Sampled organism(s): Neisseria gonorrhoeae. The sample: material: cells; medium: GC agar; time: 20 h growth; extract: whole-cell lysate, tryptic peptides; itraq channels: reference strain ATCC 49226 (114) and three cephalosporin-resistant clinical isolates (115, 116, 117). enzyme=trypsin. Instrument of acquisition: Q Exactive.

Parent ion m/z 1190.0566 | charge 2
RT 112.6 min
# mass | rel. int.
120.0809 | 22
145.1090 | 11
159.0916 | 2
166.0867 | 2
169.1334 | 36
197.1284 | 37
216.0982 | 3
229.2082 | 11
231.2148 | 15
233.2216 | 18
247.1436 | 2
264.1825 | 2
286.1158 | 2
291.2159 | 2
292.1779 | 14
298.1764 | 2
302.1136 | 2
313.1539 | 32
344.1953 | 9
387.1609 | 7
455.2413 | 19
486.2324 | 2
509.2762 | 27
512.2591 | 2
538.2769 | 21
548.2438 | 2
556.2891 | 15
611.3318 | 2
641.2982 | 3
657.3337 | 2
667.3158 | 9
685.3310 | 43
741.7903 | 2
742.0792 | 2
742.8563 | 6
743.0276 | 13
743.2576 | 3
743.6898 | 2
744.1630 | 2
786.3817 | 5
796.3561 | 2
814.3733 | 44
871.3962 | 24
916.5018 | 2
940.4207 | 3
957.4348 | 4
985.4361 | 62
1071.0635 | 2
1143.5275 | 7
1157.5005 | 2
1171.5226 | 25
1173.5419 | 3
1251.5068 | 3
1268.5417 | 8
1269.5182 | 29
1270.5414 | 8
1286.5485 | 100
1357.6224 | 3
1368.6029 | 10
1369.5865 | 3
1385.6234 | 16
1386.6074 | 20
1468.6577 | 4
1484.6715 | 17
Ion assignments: 166.09 [y(1) +F], 313.15 [y(2) +F], 509.28 [y(4) +PV], 292.18 [b(1) +[iTRAQ4plex]-F], 455.24 [b(2) +Y], 556.29 [b(3) +T], 685.33 [b(4) +E], 814.37 [b(5) +E], 871.40 [b(6) +G], 985.44 [b(7) +N], 1171.52 [b(8) +W], 1286.55 [b(9) +D], 1385.62 [b(10) +V], 1484.67 [b(11) +V], 538.28 [b(3)-H2O], 667.32 [b(4)-H2O], 796.36 [b(5)-H2O], 1268.54 [b(9)-H2O], 1269.52 [b(9)-NH3], 1368.60 [b(10)-NH3], 264.18 [a(1)], 657.33 [a(4)], 786.38 [a(5)], 1143.53 [a(8)], 1357.62 [a(10)], 169.13 [internal PV-CO], 197.13 [internal PV], 216.10 [internal NT], 247.14 [internal VF], 286.12 [internal GNN], 298.18 [internal TPV], 302.11 [internal WD], 344.20 [internal PVF], 387.16 [internal GNNT], 120.08 [imm F], 159.09 [imm W], 145.11 [cleaved tag]
Proposed peptides: {"[iTRAQ4plex]-FYTEEGNWDVVGNNTPVFF": "99%"}
Modified residues: an iTRAQ 4-plex tag on the N-terminus | Formula: C109[13C]3H151N24[15N]O33 | Precursor mass error: +0.4 ppm | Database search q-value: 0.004 | Measured neutral mass: 2378.099 Da | Termini: one end was not made by the enzyme